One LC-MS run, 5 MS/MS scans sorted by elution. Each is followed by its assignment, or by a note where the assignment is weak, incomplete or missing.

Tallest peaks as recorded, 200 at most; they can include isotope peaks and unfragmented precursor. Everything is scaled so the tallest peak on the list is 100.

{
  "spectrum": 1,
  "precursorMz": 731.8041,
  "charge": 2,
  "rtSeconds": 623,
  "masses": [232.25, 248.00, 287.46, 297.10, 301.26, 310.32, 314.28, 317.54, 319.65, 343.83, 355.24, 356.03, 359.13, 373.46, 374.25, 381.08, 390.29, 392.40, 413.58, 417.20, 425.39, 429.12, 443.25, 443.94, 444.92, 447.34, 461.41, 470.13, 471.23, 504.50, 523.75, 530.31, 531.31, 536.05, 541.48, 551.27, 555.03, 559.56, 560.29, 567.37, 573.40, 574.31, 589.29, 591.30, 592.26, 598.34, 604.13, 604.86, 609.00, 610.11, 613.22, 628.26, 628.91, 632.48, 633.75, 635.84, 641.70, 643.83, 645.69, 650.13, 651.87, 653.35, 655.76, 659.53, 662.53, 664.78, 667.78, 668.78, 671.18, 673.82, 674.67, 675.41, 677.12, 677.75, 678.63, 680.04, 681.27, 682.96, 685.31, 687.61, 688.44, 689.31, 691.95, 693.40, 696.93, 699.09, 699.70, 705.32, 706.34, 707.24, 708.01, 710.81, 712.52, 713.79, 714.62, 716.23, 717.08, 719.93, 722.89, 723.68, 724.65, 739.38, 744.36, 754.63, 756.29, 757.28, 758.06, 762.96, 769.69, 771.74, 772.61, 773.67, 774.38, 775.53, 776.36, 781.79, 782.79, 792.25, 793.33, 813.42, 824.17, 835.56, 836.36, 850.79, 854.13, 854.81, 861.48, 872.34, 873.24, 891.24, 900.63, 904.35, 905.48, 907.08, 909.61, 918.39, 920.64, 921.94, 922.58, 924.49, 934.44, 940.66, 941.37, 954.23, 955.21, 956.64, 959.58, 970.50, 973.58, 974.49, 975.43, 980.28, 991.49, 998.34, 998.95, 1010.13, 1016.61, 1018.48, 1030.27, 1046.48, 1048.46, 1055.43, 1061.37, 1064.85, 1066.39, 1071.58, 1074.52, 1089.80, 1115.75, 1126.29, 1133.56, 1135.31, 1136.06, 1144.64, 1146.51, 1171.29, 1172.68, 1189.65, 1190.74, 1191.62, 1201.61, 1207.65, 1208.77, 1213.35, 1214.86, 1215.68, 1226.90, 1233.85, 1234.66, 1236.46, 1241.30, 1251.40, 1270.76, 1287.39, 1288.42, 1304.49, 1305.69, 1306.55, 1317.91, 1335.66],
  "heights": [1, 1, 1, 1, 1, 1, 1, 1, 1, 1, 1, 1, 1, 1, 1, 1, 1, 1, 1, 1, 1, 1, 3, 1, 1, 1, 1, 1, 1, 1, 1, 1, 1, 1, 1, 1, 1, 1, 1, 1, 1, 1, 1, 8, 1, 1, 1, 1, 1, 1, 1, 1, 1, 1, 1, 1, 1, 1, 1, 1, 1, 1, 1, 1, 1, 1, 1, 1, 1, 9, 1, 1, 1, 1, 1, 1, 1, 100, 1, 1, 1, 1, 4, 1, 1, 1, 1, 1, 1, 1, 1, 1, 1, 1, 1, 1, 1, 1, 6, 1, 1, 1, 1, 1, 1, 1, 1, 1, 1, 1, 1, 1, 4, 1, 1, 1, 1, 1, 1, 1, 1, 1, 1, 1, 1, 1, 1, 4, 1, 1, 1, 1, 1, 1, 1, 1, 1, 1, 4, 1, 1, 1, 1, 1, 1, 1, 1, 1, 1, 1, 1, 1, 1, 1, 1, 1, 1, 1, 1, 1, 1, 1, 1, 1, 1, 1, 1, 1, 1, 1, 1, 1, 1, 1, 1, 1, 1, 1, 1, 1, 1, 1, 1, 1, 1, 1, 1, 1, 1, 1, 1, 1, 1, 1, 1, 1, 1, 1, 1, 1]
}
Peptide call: [+229.1629]-SGS[+79.9663]SEDSGGASGR (low); or [+229.1629]-S[+79.9663]GSSEDSGGASGR (very low); or [+229.1629]-SGSS[+79.9663]EDSGGASGR (very low)
Positional isomers that this scan does not fully resolve.
Observed mass: 1461.594 Da
Assigned peaks for the leading candidate: 443.25 is b3-H3PO4, 591.30 is y7, 592.26 is y7 13C, 682.96 is prec-H3PO4^2, 722.89 is prec-H2O^2, 774.38 is b6-H3PO4, 775.53 is b6-H3PO4 13C, 872.34 is b6, 873.24 is b6 13C, 922.58 is y10

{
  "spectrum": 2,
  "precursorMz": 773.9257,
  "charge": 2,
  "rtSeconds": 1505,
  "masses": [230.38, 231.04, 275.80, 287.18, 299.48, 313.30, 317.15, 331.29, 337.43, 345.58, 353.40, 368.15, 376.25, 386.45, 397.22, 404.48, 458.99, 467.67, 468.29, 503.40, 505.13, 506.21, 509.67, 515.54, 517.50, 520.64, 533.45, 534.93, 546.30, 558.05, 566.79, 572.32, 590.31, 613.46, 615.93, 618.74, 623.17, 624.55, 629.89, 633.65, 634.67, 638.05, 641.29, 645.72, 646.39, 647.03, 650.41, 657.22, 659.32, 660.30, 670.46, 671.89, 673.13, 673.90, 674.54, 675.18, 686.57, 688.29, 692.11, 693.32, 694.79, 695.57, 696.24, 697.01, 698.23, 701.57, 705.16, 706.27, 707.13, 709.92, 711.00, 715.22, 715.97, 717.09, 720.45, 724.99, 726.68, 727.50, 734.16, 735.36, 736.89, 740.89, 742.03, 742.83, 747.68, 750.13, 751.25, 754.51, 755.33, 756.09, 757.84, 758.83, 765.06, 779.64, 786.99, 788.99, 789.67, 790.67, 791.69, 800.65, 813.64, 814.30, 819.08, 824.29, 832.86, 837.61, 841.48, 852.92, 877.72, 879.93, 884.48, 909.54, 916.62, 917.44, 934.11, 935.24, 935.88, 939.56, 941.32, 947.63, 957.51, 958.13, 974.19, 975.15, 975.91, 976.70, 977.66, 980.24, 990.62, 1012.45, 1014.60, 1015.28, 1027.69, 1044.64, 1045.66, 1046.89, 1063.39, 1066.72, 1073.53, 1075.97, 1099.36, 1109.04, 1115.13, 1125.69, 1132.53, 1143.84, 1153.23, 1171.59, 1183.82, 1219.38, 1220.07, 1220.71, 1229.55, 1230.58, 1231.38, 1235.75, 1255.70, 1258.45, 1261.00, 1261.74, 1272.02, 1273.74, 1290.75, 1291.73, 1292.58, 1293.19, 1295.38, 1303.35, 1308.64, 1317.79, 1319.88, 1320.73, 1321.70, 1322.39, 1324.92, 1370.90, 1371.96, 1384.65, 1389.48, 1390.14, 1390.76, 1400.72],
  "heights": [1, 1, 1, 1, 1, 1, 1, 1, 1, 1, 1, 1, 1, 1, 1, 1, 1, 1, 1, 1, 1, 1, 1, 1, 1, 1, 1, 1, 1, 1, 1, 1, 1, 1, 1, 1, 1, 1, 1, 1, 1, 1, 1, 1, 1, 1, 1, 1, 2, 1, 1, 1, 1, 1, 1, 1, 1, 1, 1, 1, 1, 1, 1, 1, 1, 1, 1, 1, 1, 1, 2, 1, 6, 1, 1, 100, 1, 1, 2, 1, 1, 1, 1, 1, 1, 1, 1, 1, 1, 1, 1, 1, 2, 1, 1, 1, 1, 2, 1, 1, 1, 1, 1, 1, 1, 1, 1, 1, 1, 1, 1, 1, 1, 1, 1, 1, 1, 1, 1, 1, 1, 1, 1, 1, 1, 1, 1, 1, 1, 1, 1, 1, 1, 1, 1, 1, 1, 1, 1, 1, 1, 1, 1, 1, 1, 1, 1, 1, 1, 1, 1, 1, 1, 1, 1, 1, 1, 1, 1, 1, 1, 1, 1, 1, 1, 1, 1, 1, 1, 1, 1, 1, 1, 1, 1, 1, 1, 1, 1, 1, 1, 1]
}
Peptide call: [+229.1629]-SSEGS[+79.9663]GK[+229.1629]K[+229.1629] (very low); or [+229.1629]-SS[+79.9663]EGSGK[+229.1629]K[+229.1629] (very low); or [+229.1629]-S[+79.9663]SEGSGK[+229.1629]K[+229.1629] (very low)
Positional isomers that this scan does not fully resolve.
Observed mass: 1545.837 Da
Assigned peaks for the leading candidate: 659.32 is b5-H3PO4, 660.30 is b5-H3PO4 13C, 724.99 is prec-H3PO4^2, 790.67 is y3, 791.69 is y3 13C

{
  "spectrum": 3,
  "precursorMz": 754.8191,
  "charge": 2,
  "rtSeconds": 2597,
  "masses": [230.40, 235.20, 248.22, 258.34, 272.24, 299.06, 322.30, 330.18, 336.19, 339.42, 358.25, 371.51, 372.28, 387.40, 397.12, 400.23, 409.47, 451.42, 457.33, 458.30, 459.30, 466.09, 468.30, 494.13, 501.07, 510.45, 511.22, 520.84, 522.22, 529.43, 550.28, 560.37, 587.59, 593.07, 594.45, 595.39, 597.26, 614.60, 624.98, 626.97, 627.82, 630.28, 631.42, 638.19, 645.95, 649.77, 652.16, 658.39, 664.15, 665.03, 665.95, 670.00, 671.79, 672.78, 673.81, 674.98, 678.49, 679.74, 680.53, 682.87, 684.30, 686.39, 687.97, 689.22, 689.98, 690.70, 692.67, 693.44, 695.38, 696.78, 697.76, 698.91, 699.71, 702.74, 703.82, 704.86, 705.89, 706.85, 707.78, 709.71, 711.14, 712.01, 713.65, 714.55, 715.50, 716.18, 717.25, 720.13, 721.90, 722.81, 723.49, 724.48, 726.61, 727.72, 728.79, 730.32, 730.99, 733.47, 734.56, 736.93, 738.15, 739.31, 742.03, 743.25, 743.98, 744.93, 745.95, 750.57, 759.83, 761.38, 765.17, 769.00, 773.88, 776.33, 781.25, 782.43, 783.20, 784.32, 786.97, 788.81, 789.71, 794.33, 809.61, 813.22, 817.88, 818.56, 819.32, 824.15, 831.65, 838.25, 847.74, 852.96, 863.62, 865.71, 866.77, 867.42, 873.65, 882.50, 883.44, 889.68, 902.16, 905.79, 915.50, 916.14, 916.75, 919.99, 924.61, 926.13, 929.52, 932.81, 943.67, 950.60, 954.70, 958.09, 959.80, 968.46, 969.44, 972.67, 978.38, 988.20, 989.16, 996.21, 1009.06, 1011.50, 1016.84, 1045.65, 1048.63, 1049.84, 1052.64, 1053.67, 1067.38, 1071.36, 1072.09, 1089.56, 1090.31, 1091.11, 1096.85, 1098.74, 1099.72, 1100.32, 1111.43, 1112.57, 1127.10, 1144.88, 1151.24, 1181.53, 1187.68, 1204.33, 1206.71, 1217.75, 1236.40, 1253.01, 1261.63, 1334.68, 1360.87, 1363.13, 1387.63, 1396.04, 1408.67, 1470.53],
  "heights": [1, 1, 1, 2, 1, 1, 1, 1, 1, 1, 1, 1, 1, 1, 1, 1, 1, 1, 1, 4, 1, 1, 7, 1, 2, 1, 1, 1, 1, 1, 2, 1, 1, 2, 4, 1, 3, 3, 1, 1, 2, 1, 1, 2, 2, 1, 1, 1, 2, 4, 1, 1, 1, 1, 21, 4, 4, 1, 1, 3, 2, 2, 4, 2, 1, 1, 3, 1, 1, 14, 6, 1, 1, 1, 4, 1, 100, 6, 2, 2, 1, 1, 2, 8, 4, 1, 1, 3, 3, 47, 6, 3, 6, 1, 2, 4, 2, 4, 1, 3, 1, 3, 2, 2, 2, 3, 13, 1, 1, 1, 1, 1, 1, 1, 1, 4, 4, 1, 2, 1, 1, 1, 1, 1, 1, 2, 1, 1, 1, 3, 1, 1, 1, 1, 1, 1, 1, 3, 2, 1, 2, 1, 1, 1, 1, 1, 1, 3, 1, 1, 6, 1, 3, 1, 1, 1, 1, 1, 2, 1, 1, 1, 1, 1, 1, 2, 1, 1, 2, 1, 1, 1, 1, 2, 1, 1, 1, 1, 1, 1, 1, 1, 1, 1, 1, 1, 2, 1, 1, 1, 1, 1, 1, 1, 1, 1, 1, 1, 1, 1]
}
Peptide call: [+229.1629]-S[+79.9663]TETGMAAEM[+15.9949]R (high)
Precursor mass error: -1.0 ppm | Observed mass: 1507.624 Da
Assigned peaks: 705.89 is prec-H3PO4^2, 745.95 is prec-H2O^2, 882.50 is y8, 883.44 is y8 13C, 1187.68 is b9

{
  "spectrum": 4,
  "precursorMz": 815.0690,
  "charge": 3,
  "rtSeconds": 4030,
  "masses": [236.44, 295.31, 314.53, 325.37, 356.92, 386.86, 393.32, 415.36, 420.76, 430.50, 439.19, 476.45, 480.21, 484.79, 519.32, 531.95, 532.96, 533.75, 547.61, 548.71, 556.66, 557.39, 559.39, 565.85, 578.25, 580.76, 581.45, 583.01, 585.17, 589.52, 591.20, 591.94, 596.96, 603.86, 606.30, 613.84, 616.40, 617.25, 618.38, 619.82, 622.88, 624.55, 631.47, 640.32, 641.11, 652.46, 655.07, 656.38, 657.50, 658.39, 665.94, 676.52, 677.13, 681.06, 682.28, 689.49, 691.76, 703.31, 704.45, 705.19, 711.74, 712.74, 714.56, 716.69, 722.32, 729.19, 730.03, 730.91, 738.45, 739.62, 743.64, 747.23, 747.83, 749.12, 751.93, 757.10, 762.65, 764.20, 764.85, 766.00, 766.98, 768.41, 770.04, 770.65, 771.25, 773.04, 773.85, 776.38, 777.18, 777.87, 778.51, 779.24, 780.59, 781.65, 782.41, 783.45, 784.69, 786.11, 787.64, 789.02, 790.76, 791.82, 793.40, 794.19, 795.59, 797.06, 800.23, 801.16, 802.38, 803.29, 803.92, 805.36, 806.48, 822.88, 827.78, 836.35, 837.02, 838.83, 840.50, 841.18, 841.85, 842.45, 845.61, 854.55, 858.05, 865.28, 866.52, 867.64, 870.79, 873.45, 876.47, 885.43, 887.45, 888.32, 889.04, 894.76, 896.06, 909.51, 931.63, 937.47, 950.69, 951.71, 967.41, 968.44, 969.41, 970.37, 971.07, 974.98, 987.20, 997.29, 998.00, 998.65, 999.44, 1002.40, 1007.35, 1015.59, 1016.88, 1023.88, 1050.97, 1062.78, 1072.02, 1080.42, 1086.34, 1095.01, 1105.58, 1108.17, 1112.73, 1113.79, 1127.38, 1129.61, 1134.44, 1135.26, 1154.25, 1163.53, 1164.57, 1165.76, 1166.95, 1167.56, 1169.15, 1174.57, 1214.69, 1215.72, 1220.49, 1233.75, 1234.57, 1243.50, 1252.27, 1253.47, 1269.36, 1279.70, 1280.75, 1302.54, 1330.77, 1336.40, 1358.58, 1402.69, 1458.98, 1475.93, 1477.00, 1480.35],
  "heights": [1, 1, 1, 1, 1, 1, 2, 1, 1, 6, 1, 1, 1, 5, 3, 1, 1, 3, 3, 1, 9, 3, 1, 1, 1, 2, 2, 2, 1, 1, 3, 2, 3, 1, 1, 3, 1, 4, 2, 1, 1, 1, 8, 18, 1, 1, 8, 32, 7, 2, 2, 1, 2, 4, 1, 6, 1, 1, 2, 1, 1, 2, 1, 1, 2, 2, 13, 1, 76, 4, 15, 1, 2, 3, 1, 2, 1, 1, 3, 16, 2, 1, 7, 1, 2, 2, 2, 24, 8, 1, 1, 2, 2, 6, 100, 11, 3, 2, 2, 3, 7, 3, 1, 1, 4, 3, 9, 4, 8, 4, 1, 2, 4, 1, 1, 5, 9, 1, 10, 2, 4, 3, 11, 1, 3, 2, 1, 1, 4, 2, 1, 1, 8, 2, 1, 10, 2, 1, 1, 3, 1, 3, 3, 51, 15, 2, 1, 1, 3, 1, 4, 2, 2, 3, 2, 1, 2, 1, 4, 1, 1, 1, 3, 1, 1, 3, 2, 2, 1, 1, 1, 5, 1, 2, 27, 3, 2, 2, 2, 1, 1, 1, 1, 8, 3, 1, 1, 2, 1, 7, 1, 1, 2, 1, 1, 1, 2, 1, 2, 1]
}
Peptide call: [+229.1629]-LSPQGQQPVS[+79.9663]PQSGSPQQQR (high)
Precursor mass error: -0.2 ppm | Observed mass: 2442.185 Da
Assigned peaks: 556.66 is y10^2, 640.32 is y11^2, 656.38 is y5, 657.50 is y5 13C, 730.03 is b12-H3PO4^2 or y13-NH3^2, 738.45 is y13^2, 743.64 is y6, 782.41 is prec-H3PO4^3, 800.23 is y7, 801.16 is y7 13C, 802.38 is y14^2 or b14-H3PO4^2, 840.50 is b6, 845.61 is b15-H3PO4^2, 887.45 is y8, 888.32 is y8 13C, 894.76 is y16^2 or b15^2, 968.44 is b7, 969.41 is b7 13C, 1050.97 is y19^2, 1164.57 is b9, 1165.76 is b9 13C, 1233.75 is b10-H3PO4, 1234.57 is b10-H3PO4 13C, 1279.70 is y11, 1330.77 is b11-H3PO4

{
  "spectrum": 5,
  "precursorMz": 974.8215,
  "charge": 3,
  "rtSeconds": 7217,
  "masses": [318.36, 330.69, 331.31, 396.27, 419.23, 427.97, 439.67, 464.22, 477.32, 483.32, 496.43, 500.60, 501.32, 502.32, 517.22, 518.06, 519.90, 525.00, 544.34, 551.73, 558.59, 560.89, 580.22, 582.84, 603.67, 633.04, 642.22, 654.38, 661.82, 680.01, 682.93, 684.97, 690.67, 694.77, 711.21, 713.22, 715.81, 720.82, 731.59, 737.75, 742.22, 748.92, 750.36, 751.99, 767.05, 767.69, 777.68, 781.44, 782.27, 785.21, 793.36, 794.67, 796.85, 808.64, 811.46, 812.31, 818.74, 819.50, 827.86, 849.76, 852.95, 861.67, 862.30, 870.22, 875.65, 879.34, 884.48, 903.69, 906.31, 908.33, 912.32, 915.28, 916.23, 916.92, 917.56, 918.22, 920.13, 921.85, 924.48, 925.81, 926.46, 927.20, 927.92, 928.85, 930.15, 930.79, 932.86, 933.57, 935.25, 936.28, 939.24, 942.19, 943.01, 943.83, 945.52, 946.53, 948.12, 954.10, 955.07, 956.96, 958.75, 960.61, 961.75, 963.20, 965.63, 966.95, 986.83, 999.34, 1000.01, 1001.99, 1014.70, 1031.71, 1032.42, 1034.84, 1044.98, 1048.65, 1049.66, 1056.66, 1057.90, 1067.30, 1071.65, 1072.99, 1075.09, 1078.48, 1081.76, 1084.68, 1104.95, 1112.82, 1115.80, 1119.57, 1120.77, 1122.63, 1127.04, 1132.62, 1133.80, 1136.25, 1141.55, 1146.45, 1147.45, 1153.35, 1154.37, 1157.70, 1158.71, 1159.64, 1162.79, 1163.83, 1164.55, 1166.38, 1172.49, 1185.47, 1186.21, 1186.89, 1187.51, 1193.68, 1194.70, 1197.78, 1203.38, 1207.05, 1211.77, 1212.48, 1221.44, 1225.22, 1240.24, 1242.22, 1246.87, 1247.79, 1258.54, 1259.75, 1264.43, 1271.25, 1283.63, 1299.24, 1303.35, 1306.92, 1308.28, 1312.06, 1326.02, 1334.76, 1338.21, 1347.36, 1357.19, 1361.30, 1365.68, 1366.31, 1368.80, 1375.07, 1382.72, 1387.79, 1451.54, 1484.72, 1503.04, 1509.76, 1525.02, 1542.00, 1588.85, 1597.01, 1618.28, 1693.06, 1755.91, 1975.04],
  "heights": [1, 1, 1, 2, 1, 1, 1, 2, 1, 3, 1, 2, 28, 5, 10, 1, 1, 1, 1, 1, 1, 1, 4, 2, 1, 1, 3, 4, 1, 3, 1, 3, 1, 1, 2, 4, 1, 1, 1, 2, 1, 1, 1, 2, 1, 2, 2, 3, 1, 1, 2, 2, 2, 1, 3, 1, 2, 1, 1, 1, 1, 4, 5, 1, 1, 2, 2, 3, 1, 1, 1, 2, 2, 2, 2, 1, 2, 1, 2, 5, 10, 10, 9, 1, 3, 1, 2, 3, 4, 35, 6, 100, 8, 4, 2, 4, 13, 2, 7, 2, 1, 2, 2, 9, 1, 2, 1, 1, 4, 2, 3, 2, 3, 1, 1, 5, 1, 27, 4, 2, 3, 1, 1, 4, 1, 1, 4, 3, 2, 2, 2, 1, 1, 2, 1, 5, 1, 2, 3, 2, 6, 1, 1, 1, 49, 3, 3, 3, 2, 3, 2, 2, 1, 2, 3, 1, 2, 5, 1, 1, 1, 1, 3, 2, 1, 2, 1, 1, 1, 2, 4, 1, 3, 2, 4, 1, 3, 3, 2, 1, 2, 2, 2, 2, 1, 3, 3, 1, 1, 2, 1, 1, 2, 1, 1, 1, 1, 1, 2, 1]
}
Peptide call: [+229.1629]-TTS[+79.9663]PDLFESQSLTSASSK[+229.1629]PSSAR (high); or [+229.1629]-T[+79.9663]TSPDLFESQSLTSASSK[+229.1629]PSSAR (very low); or [+229.1629]-TT[+79.9663]SPDLFESQSLTSASSK[+229.1629]PSSAR (very low)
Positional isomers that this scan does not fully resolve.
Precursor mass error: +0.1 ppm | Observed mass: 2921.443 Da
Assigned peaks for the leading candidate: 501.32 is b3-H3PO4, 502.32 is b3-H3PO4 13C, 517.22 is y5, 518.06 is y5 13C, 654.38 is y11^2, 793.36 is b5-H2O, 811.46 is b5, 812.31 is b5 13C, 862.30 is y15^2, 924.48 is b6, 926.46 is y16^2, 942.19 is prec-H3PO4^3, 1000.01 is y17^2, 1031.71 is y8-NH3, 1048.65 is y8, 1049.66 is y8 13C, 1056.66 is y18^2, 1071.65 is b7, 1162.79 is y20^2, 1326.02 is b22-H3PO4^2

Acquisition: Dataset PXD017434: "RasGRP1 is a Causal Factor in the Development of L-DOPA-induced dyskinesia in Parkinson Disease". Taxon: Mus musculus. Experimental condition: material: striatum; treatment: L-DOPA; extract: phosphopeptide enrichment (Fe-NTA). Proteins were subjected to digestion with trypsin. Note that the data were acquired on Orbitrap Fusion with CID fragmentation. Fragment masses are of low resolution, good to about 0.5 m/z.